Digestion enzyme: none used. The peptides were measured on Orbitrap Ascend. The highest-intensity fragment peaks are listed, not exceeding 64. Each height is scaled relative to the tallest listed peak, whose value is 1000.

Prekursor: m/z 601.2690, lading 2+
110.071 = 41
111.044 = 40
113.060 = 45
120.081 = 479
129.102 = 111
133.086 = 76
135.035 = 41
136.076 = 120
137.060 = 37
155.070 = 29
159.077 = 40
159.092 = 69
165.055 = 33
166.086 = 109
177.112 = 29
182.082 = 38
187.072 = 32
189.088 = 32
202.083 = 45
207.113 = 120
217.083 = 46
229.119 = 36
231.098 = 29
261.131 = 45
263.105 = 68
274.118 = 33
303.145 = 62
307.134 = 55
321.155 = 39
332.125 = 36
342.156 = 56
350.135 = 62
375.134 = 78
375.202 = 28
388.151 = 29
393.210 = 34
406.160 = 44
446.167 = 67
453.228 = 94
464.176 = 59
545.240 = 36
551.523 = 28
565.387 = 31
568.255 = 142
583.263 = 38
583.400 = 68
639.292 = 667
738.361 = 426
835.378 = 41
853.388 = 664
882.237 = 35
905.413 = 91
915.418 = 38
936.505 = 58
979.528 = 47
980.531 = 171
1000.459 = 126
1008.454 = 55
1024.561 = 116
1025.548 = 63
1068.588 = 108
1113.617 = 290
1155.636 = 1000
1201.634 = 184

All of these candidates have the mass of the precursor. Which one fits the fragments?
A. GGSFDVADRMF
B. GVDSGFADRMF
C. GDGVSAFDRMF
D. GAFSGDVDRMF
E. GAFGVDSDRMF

A

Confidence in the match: very high, 99%
Peak assignments: 166.086 is y1; 453.228 is y3; 568.255 is y4; 639.292 is y5; 738.361 is y6; 853.388 is y7; 1000.459 is y8; 202.083 is b3; 464.176 is b5; 905.413 is b9; 835.378 is y7-H2O; 446.167 is b5-H2O; 545.240 is b6-H2O; 159.077 is internal-AD-CO; 187.072 is internal-AD; 263.105 is internal-FD; 332.125 is internal-SFD-H2O; 350.135 is internal-SFD; 120.081 is Imm-F